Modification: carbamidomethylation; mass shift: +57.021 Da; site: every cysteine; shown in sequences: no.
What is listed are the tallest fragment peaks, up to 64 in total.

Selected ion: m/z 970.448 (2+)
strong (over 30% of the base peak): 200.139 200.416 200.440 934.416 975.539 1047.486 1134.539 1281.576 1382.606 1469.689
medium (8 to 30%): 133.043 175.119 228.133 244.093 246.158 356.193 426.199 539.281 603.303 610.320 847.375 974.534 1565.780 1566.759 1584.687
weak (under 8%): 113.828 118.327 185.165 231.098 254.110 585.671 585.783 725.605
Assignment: NLQDSTFSISEDVEEAR (99%)
Formula: C80H126N22O34
Calculated monoisotopic mass: 1938.8807 Da
Protein match: dihydropyrimidinase (LOC102654653, A0A7M7GTS1)
Precursor neutral mass: 1938.881 Da
Interpreted peaks:
- 175.119: y1
- 246.158: y2
- 603.303: y5
- 847.375: y7
- 934.416: y8
- 1047.486: y9
- 1134.539: y10
- 1281.576: y11
- 1469.689: y13
- 1584.687: y14
- 228.133: b2
- 356.193: b3
- 200.139: a2
- 244.093: internal QD

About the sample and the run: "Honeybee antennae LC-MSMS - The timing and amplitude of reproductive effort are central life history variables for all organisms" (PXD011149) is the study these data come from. The biological material was derived from Apis mellifera. Nurse bee antennae homogenized in liquid nitrogen, urea/thiourea/CHAPS lysis, trypsin digestion, high pH reversed-phase fractionation into 7 fractions; nano-LC-MS/MS on Q Exactive HF with EASY-nLC 1200; label-free quantification in PEAKS. Proteins were subjected to digestion with trypsin.